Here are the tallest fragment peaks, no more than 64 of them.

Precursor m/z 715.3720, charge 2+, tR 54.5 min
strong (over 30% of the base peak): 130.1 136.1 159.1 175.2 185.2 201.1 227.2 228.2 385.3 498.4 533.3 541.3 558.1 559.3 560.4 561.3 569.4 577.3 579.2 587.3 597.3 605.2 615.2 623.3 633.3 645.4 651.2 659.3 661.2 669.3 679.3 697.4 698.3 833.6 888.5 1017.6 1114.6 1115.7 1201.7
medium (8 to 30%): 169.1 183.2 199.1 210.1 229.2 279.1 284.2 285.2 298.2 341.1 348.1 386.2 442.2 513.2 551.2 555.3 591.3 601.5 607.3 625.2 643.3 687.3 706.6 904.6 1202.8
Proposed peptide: EVSPENEFLPLR
Reliability: very high, 99%
Modifications: none
Elemental formula: C64H100N16O21
Calculated monoisotopic mass: 1428.7249 Da
Precursor error: +3.2 ppm
Neutral mass: 1428.729 Da
Peaks accounted for:
175.2  y1
201.1  a2
298.2  b3-H2O
385.3  y3
386.2  y3 isotope
498.4  y4
558.1  y9 2+
601.5  y10 2+
645.4  y5
706.6  precursor-H2O 2+
888.5  y7
1017.6  y8
1114.6  y9
1115.7  y9 isotope
1201.7  y10
1202.8  y10 isotope

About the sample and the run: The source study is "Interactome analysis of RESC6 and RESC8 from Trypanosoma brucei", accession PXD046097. The material is from Trypanosoma brucei. Experimental condition: strain: procyclic form 29-13; material: mitochondrial extract; extract: streptavidin pulldown of biotinylated proteins; genotype: RESC6-TurboID, RESC14 RNAi. The proteins were cleaved with trypsin. Run on Orbitrap Fusion Lumos, fragmented with HCD. Low-resolution MS/MS; allow 0.5 m/z on fragment masses.